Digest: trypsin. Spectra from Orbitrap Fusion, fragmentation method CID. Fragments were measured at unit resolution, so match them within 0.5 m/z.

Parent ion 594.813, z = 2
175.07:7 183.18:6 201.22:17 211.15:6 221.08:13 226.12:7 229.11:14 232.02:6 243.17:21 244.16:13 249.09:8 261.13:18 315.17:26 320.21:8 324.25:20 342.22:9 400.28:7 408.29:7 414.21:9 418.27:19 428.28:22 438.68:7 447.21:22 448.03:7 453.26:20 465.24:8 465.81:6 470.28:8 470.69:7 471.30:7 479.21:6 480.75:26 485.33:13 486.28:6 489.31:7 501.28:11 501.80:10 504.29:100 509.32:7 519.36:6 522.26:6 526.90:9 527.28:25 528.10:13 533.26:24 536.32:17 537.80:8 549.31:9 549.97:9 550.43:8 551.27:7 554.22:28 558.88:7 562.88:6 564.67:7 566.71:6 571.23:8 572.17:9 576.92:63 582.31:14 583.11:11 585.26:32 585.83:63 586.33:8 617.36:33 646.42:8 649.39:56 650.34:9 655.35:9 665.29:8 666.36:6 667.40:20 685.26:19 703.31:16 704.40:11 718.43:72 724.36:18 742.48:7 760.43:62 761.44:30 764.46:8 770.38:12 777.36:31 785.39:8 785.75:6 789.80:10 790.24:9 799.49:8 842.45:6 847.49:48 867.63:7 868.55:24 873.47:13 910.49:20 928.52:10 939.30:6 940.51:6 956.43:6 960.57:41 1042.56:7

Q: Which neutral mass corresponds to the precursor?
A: (m/z − 1.00728) × 2 = 1187.611 Da.

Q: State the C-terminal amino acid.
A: K, lysine.

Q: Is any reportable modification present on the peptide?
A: No, there is none to report.

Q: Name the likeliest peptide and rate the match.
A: EVLETLGWNK, 0.99

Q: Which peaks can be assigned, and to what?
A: 261.13 -> y2, 447.21 -> y3, 504.29 -> y4, 617.36 -> y5, 718.43 -> y6, 847.49 -> y7, 960.57 -> y8, 480.75 -> y8(2+), 229.11 -> b2, 342.22 -> b3, 471.30 -> b4, 742.48 -> b7, 928.52 -> b8, 243.17 -> y2-H2O, 211.15 -> b2-H2O, 324.25 -> b3-H2O, 453.26 -> b4-H2O, 554.22 -> b5-H2O, 667.40 -> b6-H2O, 724.36 -> b7-H2O, 910.49 -> b8-H2O, 201.22 -> a2, 585.83 -> parent-H2O(2+), 448.03 -> y3 13C

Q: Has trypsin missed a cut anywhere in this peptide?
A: Count: 0.

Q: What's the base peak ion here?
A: Ion: y4. m/z: 504.29. Corresponds to the last 4 residues (GWNK), charge 1+.